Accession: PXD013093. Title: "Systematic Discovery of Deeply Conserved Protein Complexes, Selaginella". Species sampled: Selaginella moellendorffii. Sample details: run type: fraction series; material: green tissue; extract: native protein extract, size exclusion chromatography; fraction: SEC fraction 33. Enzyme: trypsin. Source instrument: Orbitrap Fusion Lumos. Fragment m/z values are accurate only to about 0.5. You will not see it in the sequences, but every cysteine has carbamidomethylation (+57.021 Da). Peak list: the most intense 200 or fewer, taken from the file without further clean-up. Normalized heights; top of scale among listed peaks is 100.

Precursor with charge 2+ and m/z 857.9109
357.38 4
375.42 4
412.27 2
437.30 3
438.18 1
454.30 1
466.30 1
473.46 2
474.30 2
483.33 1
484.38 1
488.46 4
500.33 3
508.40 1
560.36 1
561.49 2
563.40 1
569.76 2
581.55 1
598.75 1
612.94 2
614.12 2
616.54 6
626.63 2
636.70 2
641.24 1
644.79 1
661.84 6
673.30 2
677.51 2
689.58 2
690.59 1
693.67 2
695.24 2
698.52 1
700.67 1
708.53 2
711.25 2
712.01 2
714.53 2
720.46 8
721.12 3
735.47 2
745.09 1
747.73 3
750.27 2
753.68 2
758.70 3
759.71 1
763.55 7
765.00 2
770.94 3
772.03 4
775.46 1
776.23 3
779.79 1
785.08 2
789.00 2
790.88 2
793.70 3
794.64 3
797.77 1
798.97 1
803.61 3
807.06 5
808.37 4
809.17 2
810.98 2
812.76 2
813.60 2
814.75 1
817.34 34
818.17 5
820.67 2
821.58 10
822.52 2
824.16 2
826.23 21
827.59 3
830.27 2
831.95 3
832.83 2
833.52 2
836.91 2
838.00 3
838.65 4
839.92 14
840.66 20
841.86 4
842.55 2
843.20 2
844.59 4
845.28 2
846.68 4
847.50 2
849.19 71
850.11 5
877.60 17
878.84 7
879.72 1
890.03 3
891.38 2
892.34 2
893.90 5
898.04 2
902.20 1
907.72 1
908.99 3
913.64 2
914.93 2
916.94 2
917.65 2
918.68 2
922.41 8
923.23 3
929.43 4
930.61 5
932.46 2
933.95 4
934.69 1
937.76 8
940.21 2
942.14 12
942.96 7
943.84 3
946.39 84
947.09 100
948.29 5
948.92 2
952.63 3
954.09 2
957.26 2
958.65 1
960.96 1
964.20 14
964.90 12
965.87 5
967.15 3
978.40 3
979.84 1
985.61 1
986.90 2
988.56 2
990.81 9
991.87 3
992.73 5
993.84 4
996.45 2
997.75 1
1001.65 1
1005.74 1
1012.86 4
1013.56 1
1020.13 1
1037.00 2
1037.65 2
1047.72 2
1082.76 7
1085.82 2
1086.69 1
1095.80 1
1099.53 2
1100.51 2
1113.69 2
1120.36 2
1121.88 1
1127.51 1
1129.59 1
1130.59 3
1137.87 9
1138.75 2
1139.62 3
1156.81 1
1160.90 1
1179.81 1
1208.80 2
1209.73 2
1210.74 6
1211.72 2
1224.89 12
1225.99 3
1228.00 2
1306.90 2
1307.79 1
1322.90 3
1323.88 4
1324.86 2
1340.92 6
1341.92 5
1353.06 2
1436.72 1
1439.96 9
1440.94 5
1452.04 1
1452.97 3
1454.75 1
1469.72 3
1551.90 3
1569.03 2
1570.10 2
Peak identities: 375.42 -> y3 +EVK, 488.46 -> y4 +I, 616.54 -> y6 +GA, 877.60 -> y8 +NM[Oxidation], 990.81 -> y9 +I, 1137.87 -> y10 +M[Oxidation], 1224.89 -> y11 +S, 1439.96 -> y13 +SQ, 838.65 -> b7, 952.63 -> b8 +N, 1340.92 -> b12, 821.58 -> b7-NH3, 1082.76 -> b9-NH3, 1139.62 -> b10-NH3, 1210.74 -> b11-NH3, 1322.90 -> b12-H2O, 1323.88 -> b12-NH3, 1551.90 -> b14-NH3, 849.19 -> precursor-H2O++, 822.52 -> b7-NH3 13C, 991.87 -> y9 13C, 1211.72 -> b11-NH3 13C, 1225.99 -> y11 13C, 1324.86 -> b12-NH3 13C, 1341.92 -> b12 13C, 1440.94 -> y13 13C
What it could be:
1. QFSQSM[Oxidation]INM[Oxidation]GAIEVK: 0.99
Mods: oxidation on M6 and oxidation on M9; Formula: C72H119N19O25S2; Theoretical neutral mass: 1713.8066 Da; Precursor mass error: +0.4 ppm; Share of listed intensity explained: 23%; Bond coverage: 9 of 14; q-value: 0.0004; Observed mass: 1713.807 Da; Stretches of unproven order: Q1-F2, S3-Q4, G10-A11, E13-K15